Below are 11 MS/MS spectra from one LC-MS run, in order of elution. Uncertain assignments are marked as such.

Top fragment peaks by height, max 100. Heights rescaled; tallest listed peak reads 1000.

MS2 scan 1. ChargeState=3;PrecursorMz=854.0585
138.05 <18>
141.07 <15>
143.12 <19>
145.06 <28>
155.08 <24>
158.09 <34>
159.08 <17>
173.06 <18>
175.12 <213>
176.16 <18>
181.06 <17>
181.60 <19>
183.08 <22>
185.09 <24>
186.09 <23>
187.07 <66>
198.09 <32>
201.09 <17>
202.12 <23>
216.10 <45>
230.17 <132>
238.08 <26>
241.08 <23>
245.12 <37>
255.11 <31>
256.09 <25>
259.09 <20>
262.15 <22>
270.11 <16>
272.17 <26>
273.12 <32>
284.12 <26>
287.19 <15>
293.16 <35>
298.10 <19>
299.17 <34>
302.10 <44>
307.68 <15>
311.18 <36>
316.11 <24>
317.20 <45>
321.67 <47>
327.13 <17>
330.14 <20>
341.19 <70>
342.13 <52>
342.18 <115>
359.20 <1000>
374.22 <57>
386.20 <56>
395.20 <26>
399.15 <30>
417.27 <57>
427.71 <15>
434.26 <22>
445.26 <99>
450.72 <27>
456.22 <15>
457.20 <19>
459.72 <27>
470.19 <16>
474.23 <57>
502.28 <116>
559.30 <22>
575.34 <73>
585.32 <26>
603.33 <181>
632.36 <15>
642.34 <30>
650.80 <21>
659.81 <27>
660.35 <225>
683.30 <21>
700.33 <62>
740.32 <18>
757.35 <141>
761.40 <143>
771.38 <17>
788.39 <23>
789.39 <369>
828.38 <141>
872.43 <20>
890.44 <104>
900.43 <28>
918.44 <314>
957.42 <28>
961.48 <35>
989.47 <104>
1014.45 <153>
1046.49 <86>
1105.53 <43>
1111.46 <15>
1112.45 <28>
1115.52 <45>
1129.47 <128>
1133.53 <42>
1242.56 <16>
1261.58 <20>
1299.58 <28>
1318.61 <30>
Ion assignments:
141.07: int. GT-H2O
145.06: int. GS
155.08: int. GP
158.09: y1-NH3
159.08: int. GT
173.06: int. N(+0.98)G
175.12: y1
183.08: int. EA-H2O
185.09: int. PS
186.09: int. QG
187.07: int. GE
198.09: int. SQ-H2O
201.09: int. EA
216.10: int. SQ
230.17: whole tag
241.08: int. EE-H2O
245.12: y2-NH3
255.11: int. GSQ-H2O
259.09: int. EE
262.15: y2
273.12: int. GSQ
284.12: int. GPE
298.10: int. GEE-H2O
299.17: int. QGL
302.10: int. N(+0.98)GE
316.11: int. GEE
317.20: b1
330.14: int. GSQG
341.19: y3-H2O
342.13: int. PED
342.18: y3-NH3
359.20: y3
374.22: b2
399.15: int. GPED
417.27: a3
445.26: b3
456.22: y4-H2O
457.20: y4-NH3
474.23: y4
502.28: b4
575.34: a5
585.32: b5-H2O
603.33: b5
632.36: a6
642.34: b6-H2O
660.35: b6
683.30: y6-NH3
700.33: y6
740.32: y7-NH3
757.35: y7
761.40: a7
771.38: b7-H2O
789.39: b7
828.38: y8
890.44: a8
900.43: b8-H2O
918.44: b8
957.42: y9
961.48: a9
989.47: b9
1014.45: y10
1046.49: b10
1105.53: a11
1111.46: y11-H2O
1112.45: y11-NH3
1115.52: b11-H2O
1129.47: y11
1133.53: b11
1242.56: y12
1261.58: b12
1299.58: y13
1318.61: b13
Top candidate: (+229.16)-SGAGTGEEAGSQGLN(+0.98)GEAGPEDPSR
Confidence in the match: 90%
Elemental formula: C99[13C]4H163N30[15N]O45
Bonds covered: 23 of 24
Order taken from the database: P20-E21

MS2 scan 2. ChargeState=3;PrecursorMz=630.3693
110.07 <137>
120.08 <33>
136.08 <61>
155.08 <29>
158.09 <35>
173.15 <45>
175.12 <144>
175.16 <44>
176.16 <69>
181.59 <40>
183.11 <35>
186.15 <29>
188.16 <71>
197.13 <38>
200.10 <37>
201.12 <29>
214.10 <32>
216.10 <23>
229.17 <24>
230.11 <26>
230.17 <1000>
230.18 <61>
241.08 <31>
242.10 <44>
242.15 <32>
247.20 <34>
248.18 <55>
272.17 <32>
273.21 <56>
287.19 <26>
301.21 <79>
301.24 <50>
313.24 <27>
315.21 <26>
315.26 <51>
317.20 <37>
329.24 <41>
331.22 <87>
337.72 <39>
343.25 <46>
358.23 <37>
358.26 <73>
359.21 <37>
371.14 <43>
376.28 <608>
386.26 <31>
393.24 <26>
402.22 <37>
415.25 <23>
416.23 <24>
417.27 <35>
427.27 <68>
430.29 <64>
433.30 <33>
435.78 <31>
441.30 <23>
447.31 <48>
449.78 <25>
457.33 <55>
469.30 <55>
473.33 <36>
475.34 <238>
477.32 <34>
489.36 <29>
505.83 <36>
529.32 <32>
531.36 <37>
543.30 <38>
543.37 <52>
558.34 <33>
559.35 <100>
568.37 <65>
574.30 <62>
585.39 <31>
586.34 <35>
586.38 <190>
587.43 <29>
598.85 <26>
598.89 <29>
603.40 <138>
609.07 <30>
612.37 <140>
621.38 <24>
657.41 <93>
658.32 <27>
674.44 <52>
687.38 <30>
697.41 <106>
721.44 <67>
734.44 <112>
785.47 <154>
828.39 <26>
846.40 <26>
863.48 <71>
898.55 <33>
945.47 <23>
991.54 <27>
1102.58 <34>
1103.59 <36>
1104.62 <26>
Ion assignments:
230.17: whole tag
358.26: y1-H2O
359.21: y4-NH3²⁺
376.28: y1
393.24: b5²⁺
449.78: b6²⁺
457.33: b2
475.34: y2
568.37: b3-H2O
585.39: y3-H2O
586.38: b3
603.40: y3
657.41: b4
734.44: y4
785.47: b5
863.48: y5
898.55: b6
991.54: y6
1104.62: y7
Top candidate: K(+229.16)VEAQLQEMQVK(+229.16)
Confidence in the match: 99%
Elemental formula: C77[13C]8H147N19[15N]2O24S
Bonds covered: 10 of 11
Order taken from the database: K1-V2

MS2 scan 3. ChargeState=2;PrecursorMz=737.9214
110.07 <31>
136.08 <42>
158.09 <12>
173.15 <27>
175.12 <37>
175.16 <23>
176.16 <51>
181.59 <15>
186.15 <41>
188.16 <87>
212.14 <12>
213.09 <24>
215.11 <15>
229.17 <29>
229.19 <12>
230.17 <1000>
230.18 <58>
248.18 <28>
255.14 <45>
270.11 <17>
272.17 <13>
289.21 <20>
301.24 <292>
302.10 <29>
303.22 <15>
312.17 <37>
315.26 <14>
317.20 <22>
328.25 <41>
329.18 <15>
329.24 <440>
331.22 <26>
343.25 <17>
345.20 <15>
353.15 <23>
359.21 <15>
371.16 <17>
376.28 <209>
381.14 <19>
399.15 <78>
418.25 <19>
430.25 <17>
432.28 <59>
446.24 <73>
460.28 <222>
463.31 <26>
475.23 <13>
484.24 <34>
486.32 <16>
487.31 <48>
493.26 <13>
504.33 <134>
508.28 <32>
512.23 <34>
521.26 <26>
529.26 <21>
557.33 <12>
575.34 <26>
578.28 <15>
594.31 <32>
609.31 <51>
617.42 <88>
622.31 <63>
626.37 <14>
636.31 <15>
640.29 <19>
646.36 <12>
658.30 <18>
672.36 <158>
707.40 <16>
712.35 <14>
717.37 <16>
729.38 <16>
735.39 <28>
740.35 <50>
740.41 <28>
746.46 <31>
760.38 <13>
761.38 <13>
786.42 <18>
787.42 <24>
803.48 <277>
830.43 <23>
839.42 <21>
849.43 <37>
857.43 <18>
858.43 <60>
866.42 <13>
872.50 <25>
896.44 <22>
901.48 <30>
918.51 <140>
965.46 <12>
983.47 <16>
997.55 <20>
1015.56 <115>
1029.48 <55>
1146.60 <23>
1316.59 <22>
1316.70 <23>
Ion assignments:
213.09: int. PN(+0.98)
230.17: whole tag
270.11: int. PN(+0.98)G
301.24: a1
302.10: int. N(+0.98)GE
329.24: b1
376.28: y1
399.15: int. PN(+0.98)GE
432.28: a2
460.28: b2
486.32: y2-H2O
487.31: y2-NH3
504.33: y2
508.28: y7²⁺
512.23: int. PN(+0.98)GEI
557.33: b3
617.42: y3
640.29: int. PN(+0.98)GEIQ
672.36: b4
712.35: b5-NH3
729.38: b5
746.46: y4
803.48: y5
830.43: a6
858.43: b6
901.48: y6-NH3
918.51: y6
997.55: y7-H2O
1015.56: y7
1146.60: y8
Top candidate: (+229.16)-VMPN(+0.98)GEIQK(+229.16)
Confidence in the match: 99%
Elemental formula: C59[13C]8H113N13[15N]2O19S
Bonds covered: 8 of 8
Order taken from the database: none

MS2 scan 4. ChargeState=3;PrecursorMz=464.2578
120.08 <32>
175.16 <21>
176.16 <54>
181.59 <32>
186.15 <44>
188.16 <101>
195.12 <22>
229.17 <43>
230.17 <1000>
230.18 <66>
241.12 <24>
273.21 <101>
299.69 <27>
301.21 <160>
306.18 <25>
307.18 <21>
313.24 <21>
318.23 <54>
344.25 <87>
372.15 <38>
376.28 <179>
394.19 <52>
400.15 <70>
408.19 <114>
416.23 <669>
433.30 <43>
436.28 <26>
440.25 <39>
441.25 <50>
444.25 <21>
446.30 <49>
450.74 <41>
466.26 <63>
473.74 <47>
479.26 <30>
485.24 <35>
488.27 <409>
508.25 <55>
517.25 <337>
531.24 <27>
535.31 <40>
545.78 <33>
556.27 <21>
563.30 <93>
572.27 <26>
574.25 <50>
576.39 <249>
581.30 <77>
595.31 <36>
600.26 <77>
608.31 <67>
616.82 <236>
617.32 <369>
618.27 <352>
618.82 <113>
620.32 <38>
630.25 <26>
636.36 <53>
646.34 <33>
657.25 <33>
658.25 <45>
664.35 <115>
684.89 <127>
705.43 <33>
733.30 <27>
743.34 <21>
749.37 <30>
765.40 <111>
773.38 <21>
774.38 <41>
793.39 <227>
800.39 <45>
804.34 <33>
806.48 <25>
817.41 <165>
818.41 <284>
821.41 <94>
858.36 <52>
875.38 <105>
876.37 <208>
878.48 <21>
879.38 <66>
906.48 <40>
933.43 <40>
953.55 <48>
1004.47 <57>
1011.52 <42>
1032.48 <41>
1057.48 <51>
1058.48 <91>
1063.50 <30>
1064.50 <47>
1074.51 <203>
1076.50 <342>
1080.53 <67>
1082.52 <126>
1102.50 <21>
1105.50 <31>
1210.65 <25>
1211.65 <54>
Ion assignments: none made
Top candidate: unidentified

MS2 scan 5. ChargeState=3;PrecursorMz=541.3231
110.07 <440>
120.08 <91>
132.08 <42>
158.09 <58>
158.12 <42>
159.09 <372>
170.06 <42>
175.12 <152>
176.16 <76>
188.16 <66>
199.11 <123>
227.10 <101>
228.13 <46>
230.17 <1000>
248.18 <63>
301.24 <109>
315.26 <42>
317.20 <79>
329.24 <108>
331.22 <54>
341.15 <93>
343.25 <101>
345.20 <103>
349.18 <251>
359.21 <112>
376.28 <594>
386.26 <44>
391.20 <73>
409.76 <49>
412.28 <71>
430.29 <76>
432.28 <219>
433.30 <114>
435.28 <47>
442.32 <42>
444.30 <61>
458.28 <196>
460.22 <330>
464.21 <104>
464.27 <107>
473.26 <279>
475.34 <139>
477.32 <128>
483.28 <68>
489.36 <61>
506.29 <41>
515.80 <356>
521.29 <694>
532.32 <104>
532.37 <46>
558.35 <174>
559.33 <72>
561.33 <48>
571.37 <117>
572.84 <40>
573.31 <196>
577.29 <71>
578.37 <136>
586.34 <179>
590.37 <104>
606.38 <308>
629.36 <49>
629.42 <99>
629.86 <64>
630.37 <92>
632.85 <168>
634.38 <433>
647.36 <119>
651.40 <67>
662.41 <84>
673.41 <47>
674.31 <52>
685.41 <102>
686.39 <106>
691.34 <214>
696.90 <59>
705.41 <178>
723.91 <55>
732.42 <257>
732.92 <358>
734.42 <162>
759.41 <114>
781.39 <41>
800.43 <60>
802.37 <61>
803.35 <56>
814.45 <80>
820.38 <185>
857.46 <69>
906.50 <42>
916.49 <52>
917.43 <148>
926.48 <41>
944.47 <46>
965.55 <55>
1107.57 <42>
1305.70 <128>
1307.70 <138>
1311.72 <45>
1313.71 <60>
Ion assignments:
230.17: whole tag
301.24: a1
329.24: b1
376.28: y1
412.28: b2-H2O
430.29: b2
433.30: y2
532.32: y8²⁺
532.37: y3
559.33: b3
629.42: y4
630.37: b4
647.36: y10²⁺
781.39: b5
Top candidate: (+229.16)-VTEAEIVPVGK(+229.16) plus a sodium ion in place of a proton (+21.982 Da), site not determined
Confidence in the match: 40%

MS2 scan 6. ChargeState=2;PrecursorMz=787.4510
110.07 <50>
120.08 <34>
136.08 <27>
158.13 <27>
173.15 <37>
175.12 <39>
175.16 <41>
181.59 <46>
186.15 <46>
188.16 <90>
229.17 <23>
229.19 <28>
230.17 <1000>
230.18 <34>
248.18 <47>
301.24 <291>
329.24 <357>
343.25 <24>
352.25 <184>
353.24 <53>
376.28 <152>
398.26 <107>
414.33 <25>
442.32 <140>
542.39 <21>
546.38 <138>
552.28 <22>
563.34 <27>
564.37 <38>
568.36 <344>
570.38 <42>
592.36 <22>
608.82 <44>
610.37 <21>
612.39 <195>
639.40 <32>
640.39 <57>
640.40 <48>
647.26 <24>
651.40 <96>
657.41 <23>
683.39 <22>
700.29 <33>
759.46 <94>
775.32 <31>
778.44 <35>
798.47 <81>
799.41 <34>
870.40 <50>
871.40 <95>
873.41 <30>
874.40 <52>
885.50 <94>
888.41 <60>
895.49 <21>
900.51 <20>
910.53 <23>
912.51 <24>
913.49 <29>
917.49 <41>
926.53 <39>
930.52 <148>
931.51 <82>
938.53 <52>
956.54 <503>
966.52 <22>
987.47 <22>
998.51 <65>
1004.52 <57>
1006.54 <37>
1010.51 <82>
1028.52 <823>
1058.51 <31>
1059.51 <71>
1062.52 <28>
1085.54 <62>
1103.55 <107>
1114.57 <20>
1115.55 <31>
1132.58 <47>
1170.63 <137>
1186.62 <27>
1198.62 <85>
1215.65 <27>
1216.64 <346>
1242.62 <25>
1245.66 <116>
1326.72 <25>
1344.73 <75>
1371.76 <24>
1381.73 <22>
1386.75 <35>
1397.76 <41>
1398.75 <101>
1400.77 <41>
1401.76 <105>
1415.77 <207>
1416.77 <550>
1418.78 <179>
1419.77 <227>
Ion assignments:
120.08: immonium F
230.17: whole tag
301.24: a1
329.24: b1
376.28: y1
414.33: a2
442.32: b2
542.39: a3
546.38: y3
570.38: b3
639.40: b4-H2O
640.39: b4-NH3
657.41: b4
683.39: y4
778.44: parent-H2O²⁺
917.49: y6
1004.52: y7
1010.51: b7-H2O
1028.52: b7
1085.54: b8
1114.57: y8-H2O
1115.55: y8-NH3
1132.58: y8
1170.63: a9
1198.62: b9
1245.66: y9
Top candidate: (+229.16)-VLQSFSDGLK(+229.16) and a sodium ion in place of a proton (+21.982 Da), position not fixed by the fragments
Confidence in the match: 90%

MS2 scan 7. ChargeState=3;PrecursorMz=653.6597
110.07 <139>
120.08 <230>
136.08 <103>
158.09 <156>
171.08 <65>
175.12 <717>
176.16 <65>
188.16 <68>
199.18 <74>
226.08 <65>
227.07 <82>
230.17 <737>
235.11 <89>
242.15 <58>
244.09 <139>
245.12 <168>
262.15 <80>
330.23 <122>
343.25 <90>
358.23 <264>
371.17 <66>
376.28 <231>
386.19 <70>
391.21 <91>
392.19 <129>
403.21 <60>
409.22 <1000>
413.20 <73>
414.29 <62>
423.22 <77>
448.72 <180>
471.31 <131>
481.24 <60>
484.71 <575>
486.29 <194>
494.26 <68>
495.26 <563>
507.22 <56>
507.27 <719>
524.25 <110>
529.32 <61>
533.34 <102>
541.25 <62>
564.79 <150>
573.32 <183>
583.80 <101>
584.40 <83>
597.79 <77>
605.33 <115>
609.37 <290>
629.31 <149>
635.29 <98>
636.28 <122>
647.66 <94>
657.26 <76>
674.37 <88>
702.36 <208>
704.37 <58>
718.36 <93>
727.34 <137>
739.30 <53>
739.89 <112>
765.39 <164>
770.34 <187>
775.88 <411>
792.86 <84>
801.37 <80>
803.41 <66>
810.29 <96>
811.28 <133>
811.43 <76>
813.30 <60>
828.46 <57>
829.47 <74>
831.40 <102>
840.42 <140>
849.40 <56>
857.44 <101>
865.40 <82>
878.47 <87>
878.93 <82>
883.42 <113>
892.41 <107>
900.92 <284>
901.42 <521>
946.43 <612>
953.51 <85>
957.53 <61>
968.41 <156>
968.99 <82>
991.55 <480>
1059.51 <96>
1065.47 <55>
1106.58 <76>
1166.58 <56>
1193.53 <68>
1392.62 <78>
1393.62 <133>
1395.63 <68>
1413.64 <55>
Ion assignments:
120.08: immonium F
158.09: y1-NH3
175.12: y1
230.17: whole tag
245.12: y2-NH3
262.15: y2
330.23: a1
358.23: b1
391.21: y3-H2O
392.19: y3-NH3
409.22: y3
486.29: b2
507.22: y4-NH3
524.25: y4
564.79: y9²⁺
573.32: b3
629.31: y10²⁺
647.66: parent-H2O³⁺
674.37: a4
702.36: b4
765.39: y6
792.86: y13-NH3²⁺
801.37: y13²⁺
803.41: a5
831.40: b5
878.47: y7
968.41: b6
991.55: y8
Top candidate: (+229.16)-QQSEEDLLLQDFSR with a sodium ion in place of a proton (+21.982 Da); the site is not settled
Confidence in the match: 90%

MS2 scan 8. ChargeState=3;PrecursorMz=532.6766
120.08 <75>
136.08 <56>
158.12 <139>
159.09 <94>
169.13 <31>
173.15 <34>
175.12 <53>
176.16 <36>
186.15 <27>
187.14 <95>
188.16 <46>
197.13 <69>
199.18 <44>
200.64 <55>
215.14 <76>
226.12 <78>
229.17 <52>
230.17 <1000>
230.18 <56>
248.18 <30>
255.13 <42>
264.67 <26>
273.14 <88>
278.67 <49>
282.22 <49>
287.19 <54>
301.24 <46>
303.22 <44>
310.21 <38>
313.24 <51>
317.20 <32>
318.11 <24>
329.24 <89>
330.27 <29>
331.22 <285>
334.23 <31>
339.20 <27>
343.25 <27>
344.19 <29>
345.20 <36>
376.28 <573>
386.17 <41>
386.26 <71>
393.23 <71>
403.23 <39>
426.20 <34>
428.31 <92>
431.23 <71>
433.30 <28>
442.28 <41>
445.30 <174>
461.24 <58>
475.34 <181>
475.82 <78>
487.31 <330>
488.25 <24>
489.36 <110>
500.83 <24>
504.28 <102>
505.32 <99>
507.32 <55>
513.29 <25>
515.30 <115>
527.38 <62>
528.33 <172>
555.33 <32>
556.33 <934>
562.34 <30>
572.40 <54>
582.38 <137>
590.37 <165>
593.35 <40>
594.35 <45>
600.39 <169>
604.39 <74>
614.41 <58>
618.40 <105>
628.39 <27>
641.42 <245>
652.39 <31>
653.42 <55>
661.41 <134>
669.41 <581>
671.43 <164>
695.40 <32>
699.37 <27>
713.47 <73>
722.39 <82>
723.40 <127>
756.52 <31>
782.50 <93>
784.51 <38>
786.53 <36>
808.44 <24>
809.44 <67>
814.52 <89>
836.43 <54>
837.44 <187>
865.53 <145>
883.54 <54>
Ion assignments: none made
Top candidate: no reliable match

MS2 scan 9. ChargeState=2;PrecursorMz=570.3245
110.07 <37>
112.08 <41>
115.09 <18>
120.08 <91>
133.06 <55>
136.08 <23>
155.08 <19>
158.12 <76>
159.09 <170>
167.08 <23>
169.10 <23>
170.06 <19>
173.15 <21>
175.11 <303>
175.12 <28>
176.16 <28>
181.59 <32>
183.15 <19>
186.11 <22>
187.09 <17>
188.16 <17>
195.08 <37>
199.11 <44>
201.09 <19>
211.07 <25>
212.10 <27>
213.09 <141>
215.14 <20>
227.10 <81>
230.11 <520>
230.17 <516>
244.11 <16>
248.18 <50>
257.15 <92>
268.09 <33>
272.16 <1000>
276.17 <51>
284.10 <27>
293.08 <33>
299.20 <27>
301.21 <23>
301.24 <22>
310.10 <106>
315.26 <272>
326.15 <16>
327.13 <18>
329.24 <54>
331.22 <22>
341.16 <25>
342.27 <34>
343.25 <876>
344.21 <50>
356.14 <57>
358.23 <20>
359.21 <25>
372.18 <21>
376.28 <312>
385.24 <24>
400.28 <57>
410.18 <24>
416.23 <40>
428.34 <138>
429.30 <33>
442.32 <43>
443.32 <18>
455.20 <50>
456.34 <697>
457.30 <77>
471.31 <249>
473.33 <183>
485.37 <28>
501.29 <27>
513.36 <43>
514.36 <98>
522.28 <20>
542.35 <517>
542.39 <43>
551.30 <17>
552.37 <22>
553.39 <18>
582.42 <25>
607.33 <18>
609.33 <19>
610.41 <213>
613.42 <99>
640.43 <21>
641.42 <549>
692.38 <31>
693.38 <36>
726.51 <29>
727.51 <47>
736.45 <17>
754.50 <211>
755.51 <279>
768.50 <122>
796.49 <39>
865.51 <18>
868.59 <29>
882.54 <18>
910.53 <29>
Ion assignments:
133.06: y1
159.09: immonium W
212.10: y2-H2O
213.09: y2-NH3
230.11: y2
230.17: whole tag
315.26: a1
326.15: y3-H2O
327.13: y3-NH3
341.16: int. PGW
343.25: b1
428.34: a2
455.20: int. PGWN
456.34: b2
553.39: b3
582.42: a4
610.41: b4
768.50: a5
796.49: b5
882.54: a6
910.53: b6
Top candidate: (+229.16)-LIPGWNPN
Confidence in the match: 99%
Elemental formula: C51[13C]4H83N12[15N]O13
Bonds covered: 7 of 7
Order taken from the database: none

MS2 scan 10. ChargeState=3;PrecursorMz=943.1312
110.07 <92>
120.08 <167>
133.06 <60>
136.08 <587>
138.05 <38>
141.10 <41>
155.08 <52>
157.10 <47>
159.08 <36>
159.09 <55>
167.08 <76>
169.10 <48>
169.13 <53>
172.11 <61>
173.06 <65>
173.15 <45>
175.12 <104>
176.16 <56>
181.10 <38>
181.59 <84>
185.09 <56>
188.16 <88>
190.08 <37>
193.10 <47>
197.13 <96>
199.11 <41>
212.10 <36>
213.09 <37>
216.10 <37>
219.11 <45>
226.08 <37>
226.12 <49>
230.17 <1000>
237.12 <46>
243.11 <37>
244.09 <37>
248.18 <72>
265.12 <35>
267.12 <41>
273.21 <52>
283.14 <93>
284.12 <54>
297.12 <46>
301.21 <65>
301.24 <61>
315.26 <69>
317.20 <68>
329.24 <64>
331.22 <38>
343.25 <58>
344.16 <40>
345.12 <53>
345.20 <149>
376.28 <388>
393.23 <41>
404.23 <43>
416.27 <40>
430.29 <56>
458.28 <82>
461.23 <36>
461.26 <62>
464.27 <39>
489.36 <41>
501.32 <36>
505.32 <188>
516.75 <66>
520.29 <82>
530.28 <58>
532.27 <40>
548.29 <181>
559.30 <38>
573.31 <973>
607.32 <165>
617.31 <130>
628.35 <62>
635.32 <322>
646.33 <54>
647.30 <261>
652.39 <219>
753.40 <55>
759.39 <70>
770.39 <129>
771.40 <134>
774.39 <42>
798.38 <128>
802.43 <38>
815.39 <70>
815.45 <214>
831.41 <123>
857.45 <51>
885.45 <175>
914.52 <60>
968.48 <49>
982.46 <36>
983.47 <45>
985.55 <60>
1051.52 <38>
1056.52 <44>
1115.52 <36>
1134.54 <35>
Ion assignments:
120.08: immonium F
136.08: immonium Y
230.17: whole tag
317.20: a1
344.16: int. TNQ
345.20: b1
376.28: y1
430.29: a2
458.28: b2
505.32: y2
573.31: b3
652.39: y3
753.40: b5-H2O
771.40: b5
815.45: y4
857.45: a6
885.45: b6
914.52: y5
968.48: b7-CH4SO
985.55: y6
1115.52: b8-H2O
Top candidate: (+229.16)-DLDPTNM(+15.99)TYMTNQAAVYFEK(+229.16) selected as M+1
Confidence in the match: 98%
Elemental formula: C119[13C]8H194N26[15N]2O40S2
Bonds covered: 11 of 19
Order taken from the database: P4-T5, M7-A14

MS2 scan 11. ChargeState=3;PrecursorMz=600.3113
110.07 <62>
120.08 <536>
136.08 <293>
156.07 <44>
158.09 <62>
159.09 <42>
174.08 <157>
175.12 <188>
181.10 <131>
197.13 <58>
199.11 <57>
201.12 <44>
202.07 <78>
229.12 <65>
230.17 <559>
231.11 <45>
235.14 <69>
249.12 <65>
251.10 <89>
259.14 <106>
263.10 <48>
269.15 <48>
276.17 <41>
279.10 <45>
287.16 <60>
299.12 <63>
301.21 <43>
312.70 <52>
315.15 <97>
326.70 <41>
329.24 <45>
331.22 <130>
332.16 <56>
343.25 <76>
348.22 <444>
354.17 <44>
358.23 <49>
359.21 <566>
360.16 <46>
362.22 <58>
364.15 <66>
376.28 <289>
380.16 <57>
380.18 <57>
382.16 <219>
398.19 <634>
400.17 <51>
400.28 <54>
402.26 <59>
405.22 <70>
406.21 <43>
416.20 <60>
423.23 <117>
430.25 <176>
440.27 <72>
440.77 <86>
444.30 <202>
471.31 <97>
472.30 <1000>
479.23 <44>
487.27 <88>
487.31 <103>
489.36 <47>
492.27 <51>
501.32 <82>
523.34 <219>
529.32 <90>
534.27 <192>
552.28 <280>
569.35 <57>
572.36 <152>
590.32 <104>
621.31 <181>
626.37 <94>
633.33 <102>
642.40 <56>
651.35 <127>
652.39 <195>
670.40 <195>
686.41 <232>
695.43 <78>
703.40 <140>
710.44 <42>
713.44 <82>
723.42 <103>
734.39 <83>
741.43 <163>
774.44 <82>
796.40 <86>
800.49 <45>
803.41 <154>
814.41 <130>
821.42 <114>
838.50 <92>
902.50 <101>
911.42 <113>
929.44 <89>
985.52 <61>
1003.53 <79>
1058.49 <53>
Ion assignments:
120.08: immonium F
136.08: immonium Y
158.09: y1-NH3
175.12: y1
181.10: int. PT-H2O
199.11: int. PT
201.12: int. VE-CO
229.12: int. VE
230.17: whole tag
231.11: int. FT-H2O
249.12: int. FT
259.14: y2-NH3
276.17: y2
331.22: a1
359.21: b1
360.16: int. D(-18.01)YV
405.22: y3-H2O
406.21: y3-NH3
423.23: y3
444.30: a2
472.30: b2
534.27: y4-H2O
552.28: y4
569.35: b3
633.33: y5-H2O
642.40: a4
651.35: y5
652.39: b4-H2O
670.40: b4
713.44: a5
723.42: b5-H2O
741.43: b5
796.40: y6-H2O
814.41: y6
911.42: y7
985.52: b7
1058.49: y8
Top candidate: (+229.16)-ELPTAFD(-18.01)YVEFTR
Confidence in the match: 80%

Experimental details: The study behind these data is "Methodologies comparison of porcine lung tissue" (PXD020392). Species of origin: Sus scrofa domesticus. The study compares lung proteomes of control pigs and pigs that breathed hydrogen sulfide, using this as a test case for MS2, SPS-MS3 and real-time-search MS3 acquisition of TMT-labelled peptides. All conditions are pooled in one TMT 11-plex, so each run holds a mix of control and H2S samples and differs only in acquisition method. Experimental condition: material: lung tissue; tmt mix: control and hydrogen sulfide inhalation lung samples; fraction: fraction 4. Peptides were produced with trypsin as the protease. Setup: Orbitrap Fusion Lumos, HCD.